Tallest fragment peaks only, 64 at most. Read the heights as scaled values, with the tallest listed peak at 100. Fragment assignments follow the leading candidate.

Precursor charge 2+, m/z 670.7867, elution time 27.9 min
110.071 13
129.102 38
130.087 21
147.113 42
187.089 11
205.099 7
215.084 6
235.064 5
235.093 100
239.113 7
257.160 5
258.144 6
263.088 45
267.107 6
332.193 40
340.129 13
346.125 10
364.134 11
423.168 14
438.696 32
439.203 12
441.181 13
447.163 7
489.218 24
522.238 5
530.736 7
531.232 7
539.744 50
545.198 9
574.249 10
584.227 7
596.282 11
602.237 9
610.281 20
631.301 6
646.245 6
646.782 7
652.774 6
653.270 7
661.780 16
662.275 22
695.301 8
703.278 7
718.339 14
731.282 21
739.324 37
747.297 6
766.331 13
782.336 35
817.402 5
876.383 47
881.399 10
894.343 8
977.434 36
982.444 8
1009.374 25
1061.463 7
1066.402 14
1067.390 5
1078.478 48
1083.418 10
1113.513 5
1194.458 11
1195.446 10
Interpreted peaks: Imm-H = 110.071, y(1)-18 = 129.102, y(1)-17 = 130.087, y(1) = 147.113, a(2) = 235.093, internal TH = 239.113, y(2)-18 = 257.160, y(2)-17 = 258.144, b(2) = 263.088, internal HE = 267.107, y(3) = 332.193, b(3)-18 = 346.125, b(3) = 364.134, y(7)^2 = 438.696, y(8)^2 = 489.218, y(9)-18^2 = 530.736, y(9)-17^2 = 531.232, y(9)^2 = 539.744, internal HEYD = 545.198, a(5) = 574.249, b(5)-18 = 584.227, y(10)^2 = 596.282, b(5) = 602.237, y(5) = 610.281, precursor-18^2 = 661.780, precursor-17^2 = 662.275, b(6) = 731.282, y(6) = 739.324, y(7) = 876.383, b(7) = 894.343, y(8) = 977.434, b(8) = 1009.374, y(9)-17 = 1061.463, b(9) = 1066.402, y(9) = 1078.478, b(10) = 1194.458
Top candidate: C[+45.9877]LTTHEYDGQK
Conf.: high, 99%
Other candidates: none close
PTMs: methylthio (MMTS) blocking on C1
Calculated monoisotopic mass: 1339.5537 Da
Precursor mass error: +3.9 ppm
Measured neutral mass: 1339.559 Da
Order not fixed by the main ion series: none
Likely also present: EPMTVSSDQM[+15.9949]AK/2 at m/z 670.30, with y(6) = 695.301, y(7) = 782.336, y(8) = 881.399, y(9) = 982.444

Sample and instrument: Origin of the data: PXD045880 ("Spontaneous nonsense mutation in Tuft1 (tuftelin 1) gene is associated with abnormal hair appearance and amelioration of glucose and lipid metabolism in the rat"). The analysed material came from Rattus norvegicus. Recorded for this sample: strain: BXH6 recombinant inbred; material: liver; genotype: Tuft1 nonsense mutant. Peptides were produced with trypsin as the protease. The spectra come from Orbitrap Exploris 480, and fragmentation was by HCD.